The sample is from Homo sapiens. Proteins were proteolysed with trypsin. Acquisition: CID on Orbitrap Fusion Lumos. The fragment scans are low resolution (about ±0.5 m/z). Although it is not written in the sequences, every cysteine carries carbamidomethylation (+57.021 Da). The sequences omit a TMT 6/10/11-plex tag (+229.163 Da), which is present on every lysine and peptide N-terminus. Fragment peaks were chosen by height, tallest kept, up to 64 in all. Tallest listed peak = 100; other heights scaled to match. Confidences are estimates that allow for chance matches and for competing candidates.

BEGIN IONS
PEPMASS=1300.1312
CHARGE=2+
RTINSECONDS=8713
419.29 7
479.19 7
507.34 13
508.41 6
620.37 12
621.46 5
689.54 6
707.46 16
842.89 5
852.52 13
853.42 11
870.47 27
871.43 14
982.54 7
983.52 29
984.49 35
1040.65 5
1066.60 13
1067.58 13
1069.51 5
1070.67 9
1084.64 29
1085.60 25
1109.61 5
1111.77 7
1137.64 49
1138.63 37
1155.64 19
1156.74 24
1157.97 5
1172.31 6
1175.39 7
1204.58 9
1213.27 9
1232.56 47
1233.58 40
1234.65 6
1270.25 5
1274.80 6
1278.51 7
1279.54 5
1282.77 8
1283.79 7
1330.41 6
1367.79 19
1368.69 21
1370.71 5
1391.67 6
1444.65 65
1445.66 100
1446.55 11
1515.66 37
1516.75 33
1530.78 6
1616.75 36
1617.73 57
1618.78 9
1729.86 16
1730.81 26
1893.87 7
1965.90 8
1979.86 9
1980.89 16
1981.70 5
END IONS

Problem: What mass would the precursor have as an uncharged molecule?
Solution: From (m/z − 1.00728) × 2 we get 2598.248 Da.

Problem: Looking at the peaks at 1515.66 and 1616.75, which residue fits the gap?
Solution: Between the peaks lies a gap of 101.09, matching threonine (T), for which the residue mass is 101.05.

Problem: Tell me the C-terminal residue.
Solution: R, that is, arginine.

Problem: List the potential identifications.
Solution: NYLSYLTAPDYSAFETDIMR
ID confidence: confident

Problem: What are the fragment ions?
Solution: {"419.29": "y3", "982.54": "y8", "1069.51": "y9", "1232.56": "y10", "1444.65": "y12", "1515.66": "y13", "1616.75": "y14", "1729.86": "y15", "1979.86": "y17", "507.34": "b2", "620.37": "b3", "707.46": "b4", "870.47": "b5", "983.52": "b6", "1084.64": "b7", "1155.64": "b8", "1367.79": "b10", "1530.78": "b11", "1617.73": "b12", "689.54": "b4-H2O", "852.52": "b5-H2O", "1066.60": "b7-H2O", "1067.58": "b7-NH3", "1137.64": "b8-H2O", "479.19": "a2", "508.41": "b2 isotope", "621.46": "b3 isotope", "871.43": "b5 isotope", "1085.60": "b7 isotope", "1138.63": "b8-H2O isotope", "1233.58": "y10 isotope", "1368.69": "b10 isotope", "1516.75": "y13 isotope", "1618.78": "b12 isotope"}

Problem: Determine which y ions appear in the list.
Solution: y3, y8, y9, y10, y12, y13, y14, y15 and y17.

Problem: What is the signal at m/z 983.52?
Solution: m/z 983.52, ion b6, the first 6 residues (NYLSYL), charge 1+.

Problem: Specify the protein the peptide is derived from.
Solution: Pre-mRNA-splicing factor SPF27 (BCAS2, O75934), residues 48 to 67.